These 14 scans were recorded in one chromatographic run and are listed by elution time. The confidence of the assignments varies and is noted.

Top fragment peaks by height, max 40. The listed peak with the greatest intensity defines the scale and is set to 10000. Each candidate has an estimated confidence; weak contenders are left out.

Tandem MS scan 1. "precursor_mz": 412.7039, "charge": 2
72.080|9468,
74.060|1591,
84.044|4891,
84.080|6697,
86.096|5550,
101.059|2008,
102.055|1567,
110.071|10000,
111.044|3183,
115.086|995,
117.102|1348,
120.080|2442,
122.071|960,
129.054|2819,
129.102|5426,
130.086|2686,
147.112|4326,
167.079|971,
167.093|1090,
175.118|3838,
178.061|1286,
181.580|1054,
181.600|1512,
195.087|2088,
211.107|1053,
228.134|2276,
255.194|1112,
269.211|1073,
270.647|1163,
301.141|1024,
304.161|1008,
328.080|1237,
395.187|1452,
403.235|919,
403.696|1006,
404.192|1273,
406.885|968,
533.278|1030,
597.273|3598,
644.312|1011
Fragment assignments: no ion series assigned
Top candidate: no confident match

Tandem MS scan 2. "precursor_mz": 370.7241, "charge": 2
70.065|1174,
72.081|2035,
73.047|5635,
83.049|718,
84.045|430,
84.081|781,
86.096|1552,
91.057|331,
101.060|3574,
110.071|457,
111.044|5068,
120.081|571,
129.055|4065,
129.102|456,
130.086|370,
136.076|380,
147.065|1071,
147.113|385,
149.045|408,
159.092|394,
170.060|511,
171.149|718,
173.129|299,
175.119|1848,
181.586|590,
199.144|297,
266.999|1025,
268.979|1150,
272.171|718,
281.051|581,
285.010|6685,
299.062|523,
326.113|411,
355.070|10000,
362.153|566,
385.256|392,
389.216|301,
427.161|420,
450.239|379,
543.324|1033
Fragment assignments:
* 175.119 = y1
* 272.171 = y2
* 385.256 = y3
* 70.065 = imm. P
* 86.096 = imm. L/I
Top candidate: AGNIIPR
Certainty: 0.15
Next best: GALGGLPR 0.10; none of these 0.75
Another sequence also explains some of the peaks.

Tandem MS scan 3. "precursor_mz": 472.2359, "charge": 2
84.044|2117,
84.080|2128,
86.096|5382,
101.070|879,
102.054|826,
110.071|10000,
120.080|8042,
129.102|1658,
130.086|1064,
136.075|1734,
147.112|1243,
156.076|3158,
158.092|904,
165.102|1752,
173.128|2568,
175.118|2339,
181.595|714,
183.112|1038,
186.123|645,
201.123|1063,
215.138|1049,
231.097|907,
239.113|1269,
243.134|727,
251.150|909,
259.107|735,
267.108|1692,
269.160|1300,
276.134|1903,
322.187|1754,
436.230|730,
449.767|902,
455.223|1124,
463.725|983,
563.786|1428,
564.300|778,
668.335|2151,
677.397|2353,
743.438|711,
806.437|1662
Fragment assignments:
* 156.076 = y1
* 269.160 = y2
* 455.223 = y4
* 668.335 = y6
* 276.134 = b2
* 251.150 = y2-H2O
* 259.107 = b2-NH3
* 463.725 = parent-NH3++
* 84.044 = imm. Q-NH3
* 86.096 = imm. L/I
* 101.070 = imm. Q
* 110.071 = imm. H
* 120.080 = imm. F
Top candidate: FQNVADLH
Certainty: 0.98
Next best: none close

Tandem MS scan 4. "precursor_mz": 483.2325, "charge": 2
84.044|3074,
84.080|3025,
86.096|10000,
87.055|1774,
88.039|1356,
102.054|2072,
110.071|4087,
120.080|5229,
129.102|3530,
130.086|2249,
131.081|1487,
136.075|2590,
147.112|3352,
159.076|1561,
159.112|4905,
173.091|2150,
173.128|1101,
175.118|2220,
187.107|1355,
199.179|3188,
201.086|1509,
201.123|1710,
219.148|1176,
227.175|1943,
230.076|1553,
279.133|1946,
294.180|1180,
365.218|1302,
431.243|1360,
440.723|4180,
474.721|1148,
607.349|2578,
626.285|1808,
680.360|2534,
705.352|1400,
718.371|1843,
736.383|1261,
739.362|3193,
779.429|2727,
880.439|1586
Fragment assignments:
* 147.112 = y1
* 294.180 = y2
* 365.218 = y3
* 736.383 = y6
* 230.076 = b2
* 129.102 = y1-H2O
* 130.086 = y1-NH3
* 718.371 = y6-H2O
* 87.055 = a1
* 474.721 = parent-NH3++
* 84.044 = imm. E-H2O
* 84.080 = imm. K-NH3
* 86.096 = imm. L/I
* 88.039 = imm. D
* 102.054 = imm. E
* 120.080 = imm. F
Top candidate: NDELEAFK
Certainty: 0.99
Next best: none close

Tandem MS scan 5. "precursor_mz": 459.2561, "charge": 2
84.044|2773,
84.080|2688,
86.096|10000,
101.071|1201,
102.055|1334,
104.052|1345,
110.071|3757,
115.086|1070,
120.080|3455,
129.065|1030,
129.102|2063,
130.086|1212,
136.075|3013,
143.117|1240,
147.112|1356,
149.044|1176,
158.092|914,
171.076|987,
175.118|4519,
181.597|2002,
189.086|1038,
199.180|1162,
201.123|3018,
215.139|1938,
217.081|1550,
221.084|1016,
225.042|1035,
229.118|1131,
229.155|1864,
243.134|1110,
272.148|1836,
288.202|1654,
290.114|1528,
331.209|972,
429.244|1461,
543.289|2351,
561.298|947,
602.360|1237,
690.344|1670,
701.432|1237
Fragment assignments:
* 175.118 = y1
* 288.202 = y2
* 602.360 = y5
* 701.432 = y6
* 217.081 = b2
* 158.092 = y1-NH3
* 189.086 = a2
* 86.096 = imm. L/I
Top candidate: TDVNSILR
Certainty: 0.95
Next best: none close

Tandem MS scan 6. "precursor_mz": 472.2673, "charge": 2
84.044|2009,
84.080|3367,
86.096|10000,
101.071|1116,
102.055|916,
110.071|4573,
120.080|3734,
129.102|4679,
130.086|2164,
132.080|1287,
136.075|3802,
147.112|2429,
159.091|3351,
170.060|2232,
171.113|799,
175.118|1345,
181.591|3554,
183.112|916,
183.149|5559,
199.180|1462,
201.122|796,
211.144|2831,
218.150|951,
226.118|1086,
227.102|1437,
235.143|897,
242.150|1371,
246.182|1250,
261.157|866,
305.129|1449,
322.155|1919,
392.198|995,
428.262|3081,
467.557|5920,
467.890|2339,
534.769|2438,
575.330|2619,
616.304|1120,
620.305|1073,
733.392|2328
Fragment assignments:
* 147.112 = y1
* 261.157 = y2
* 392.198 = y3
* 620.305 = y5
* 733.392 = y6
* 211.144 = b2
* 129.102 = y1-H2O
* 130.086 = y1-NH3
* 183.149 = a2
* 84.080 = imm. K-NH3
* 86.096 = imm. L/I
Top candidate: PLLIDMNK
Certainty: 0.99
Next best: none close

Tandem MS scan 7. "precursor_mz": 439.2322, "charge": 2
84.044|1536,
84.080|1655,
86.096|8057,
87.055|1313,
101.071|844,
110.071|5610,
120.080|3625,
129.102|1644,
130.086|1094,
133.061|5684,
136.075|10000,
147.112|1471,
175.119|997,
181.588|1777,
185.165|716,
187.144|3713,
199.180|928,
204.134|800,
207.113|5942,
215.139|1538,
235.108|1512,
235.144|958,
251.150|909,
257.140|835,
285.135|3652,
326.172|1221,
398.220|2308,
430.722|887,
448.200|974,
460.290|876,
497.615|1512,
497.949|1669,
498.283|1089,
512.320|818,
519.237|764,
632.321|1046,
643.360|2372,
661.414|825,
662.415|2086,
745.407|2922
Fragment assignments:
* 133.061 = y1
* 643.360 = y5
* 235.108 = b2
* 519.237 = b4
* 632.321 = b5
* 745.407 = b6
* 207.113 = a2
* 430.722 = parent-NH3++
* 251.150 = internal HL
* 257.140 = internal FH-CO
* 285.135 = internal FH
* 398.220 = internal FHL
* 448.200 = internal YFH
* 86.096 = imm. L/I
* 87.055 = imm. N
* 110.071 = imm. H
* 120.080 = imm. F
* 136.075 = imm. Y
Top candidate: AYFHLLN
Certainty: 0.80
Next best: none of these 0.20

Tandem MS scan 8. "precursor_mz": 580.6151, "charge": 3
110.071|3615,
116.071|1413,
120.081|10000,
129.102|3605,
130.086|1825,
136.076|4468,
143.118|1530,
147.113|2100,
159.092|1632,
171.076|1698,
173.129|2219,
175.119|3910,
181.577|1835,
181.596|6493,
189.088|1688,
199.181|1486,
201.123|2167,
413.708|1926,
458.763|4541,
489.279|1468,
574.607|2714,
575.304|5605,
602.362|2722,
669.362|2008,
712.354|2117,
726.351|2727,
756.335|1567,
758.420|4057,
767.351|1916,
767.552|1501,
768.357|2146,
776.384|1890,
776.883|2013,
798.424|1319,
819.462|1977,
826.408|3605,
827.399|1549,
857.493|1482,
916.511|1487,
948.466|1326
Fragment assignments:
* 147.113 = y1
* 489.279 = y4
* 602.362 = y5
* 712.354 = y12++
* 776.384 = y13++
* 189.088 = b2
* 129.102 = y1-H2O
* 130.086 = y1-NH3
* 171.076 = b2-H2O
* 574.607 = parent-H2O+++
* 120.081 = imm. F
* 776.883 = y13++ 13C
Top candidate: STQFMDEADILADRK
Certainty: 0.80
Next best: none of these 0.20

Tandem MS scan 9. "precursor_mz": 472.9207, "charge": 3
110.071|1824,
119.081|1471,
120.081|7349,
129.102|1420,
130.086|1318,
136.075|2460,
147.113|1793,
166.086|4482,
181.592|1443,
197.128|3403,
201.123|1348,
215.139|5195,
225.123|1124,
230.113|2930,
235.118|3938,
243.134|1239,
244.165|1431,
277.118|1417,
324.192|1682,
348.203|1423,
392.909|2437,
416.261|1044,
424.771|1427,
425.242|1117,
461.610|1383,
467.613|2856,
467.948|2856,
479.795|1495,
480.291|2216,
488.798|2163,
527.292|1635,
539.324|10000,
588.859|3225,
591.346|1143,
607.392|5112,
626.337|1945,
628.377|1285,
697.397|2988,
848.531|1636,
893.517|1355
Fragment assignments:
* 166.086 = y1
* 527.292 = b4
* 697.397 = b6
* 893.517 = b8
* 626.337 = b11++
* 277.118 = y2-H2O
* 120.081 = imm. F
Top candidate: LREQLGPVTQEF
Certainty: 0.85
Next best: none of these 0.15

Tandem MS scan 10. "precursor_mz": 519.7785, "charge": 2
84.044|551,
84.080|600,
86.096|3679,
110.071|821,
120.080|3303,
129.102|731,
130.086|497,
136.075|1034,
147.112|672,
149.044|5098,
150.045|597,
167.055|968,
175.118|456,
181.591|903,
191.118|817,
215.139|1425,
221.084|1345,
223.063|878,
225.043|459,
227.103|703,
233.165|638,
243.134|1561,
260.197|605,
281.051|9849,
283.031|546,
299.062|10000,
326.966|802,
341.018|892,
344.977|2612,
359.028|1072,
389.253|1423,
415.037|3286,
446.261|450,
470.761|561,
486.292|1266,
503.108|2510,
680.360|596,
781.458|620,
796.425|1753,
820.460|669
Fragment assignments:
* 147.112 = y1
* 260.197 = y2
* 486.292 = y4
* 796.425 = y6
* 243.134 = b2
* 129.102 = y1-H2O
* 130.086 = y1-NH3
* 215.139 = a2
* 84.044 = imm. E-H2O
* 84.080 = imm. K-NH3
* 86.096 = imm. L/I
* 120.080 = imm. F
* 136.075 = imm. Y
Top candidate: LEYFPELK
Certainty: 0.75
Next best: none of these 0.25

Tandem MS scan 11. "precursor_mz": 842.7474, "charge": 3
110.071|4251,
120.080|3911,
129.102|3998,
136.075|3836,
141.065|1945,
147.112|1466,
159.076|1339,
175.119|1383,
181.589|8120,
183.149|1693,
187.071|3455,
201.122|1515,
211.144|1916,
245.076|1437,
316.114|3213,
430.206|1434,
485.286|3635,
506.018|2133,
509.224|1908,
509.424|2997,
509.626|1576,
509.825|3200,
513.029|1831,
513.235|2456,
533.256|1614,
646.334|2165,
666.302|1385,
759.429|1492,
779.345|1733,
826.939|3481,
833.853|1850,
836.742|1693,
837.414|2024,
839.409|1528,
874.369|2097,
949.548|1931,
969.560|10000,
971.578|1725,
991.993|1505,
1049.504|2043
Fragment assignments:
* 147.112 = y1
* 533.256 = y4
* 646.334 = y5
* 759.429 = y6
* 969.560 = y8
* 485.286 = y8++
* 826.939 = y15++
* 991.993 = y18++
* 1049.504 = y19++
* 187.071 = b2
* 316.114 = b3
* 874.369 = b8
* 779.345 = b15++
* 129.102 = y1-H2O
* 159.076 = a2
* 836.742 = parent-H2O+++
Top candidate: ADELDDSKPPPSSSMPLILQEEK
Certainty: 0.90
Next best: none close

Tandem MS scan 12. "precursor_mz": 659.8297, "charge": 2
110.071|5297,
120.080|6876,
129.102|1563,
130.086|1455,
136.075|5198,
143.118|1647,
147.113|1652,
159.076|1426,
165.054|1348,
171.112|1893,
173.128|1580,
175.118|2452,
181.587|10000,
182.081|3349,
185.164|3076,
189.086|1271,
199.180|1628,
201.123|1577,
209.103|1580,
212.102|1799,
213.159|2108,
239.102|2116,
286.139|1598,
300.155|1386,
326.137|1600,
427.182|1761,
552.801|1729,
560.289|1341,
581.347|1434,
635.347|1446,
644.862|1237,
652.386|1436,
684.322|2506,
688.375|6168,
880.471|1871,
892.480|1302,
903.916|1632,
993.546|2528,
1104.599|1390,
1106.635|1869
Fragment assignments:
* 182.081 = y1
* 239.102 = y2
* 326.137 = y3
* 427.182 = y4
* 684.322 = y7
* 201.123 = b2
* 635.347 = b6
* 892.480 = b9
* 173.128 = a2
* 120.080 = imm. F
* 136.075 = imm. Y
Top candidate: LSFTSVGSITSGY
Certainty: 0.99
Next best: none close

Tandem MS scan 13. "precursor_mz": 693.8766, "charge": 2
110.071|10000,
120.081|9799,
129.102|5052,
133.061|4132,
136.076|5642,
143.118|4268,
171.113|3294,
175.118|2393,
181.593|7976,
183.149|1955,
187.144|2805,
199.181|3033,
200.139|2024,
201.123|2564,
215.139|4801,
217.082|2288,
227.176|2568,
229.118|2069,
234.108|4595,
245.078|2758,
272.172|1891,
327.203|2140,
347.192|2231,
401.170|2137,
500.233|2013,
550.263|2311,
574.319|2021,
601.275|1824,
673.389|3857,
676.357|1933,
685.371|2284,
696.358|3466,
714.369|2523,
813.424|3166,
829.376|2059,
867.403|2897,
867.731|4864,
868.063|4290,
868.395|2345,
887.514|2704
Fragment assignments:
* 133.061 = y1
* 234.108 = y2
* 347.192 = y3
* 574.319 = y5
* 673.389 = y6
* 887.514 = y8
* 401.170 = b4
* 500.233 = b5
* 601.275 = b6
* 714.369 = b7
* 813.424 = b8
* 217.082 = y2-NH3
* 696.358 = b7-H2O
* 129.102 = a2
* 685.371 = parent-NH3++
* 327.203 = internal IVN
Top candidate: GVDEVTIVNILTN
Certainty: 0.99
Next best: none close

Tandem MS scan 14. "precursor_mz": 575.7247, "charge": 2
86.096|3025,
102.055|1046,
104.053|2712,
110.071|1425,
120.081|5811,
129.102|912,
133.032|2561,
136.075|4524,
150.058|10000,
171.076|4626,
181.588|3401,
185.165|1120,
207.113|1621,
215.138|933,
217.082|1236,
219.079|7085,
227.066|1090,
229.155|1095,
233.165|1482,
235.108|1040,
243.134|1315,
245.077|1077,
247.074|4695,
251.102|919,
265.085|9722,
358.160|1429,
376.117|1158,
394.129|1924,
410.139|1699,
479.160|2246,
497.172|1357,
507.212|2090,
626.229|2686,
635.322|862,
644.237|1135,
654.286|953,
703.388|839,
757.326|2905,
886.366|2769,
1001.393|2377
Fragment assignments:
* 150.058 = y1
* 265.085 = y2
* 394.129 = y3
* 507.212 = y4
* 654.286 = y5
* 247.074 = b2
* 410.139 = b3
* 497.172 = b4
* 644.237 = b5
* 757.326 = b6
* 886.366 = b7
* 1001.393 = b8
* 376.117 = y3-H2O
* 479.160 = b4-H2O
* 626.229 = b5-H2O
* 219.079 = a2
* 207.113 = internal SF-CO
* 215.138 = internal LE-CO
* 217.082 = internal ED-CO
* 227.066 = internal ED-H2O
* 235.108 = internal SF
* 243.134 = internal LE
* 245.077 = internal ED
* 251.102 = internal YS
* 358.160 = internal LED
* 86.096 = imm. L/I
* 102.055 = imm. E
* 104.053 = imm. M
* 120.081 = imm. F
* 136.075 = imm. Y
Top candidate: DMYSFLEDM
Certainty: 0.99
Next best: none close

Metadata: The sample under study is from Homo sapiens. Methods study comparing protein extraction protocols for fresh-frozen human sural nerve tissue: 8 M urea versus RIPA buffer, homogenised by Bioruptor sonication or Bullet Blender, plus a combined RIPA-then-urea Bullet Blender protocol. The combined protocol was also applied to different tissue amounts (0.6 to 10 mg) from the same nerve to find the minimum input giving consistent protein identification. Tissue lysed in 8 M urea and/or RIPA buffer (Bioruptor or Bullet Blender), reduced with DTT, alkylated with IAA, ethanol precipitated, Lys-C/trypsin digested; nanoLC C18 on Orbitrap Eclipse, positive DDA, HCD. Sample details: material: sural nerve tissue, fresh frozen; extract: RIPA buffer then 8 M urea, Bullet Blender; dose: 10000 µg tissue. Proteins were digested with trypsin. MS/MS on Orbitrap Eclipse, fragmentation by HCD.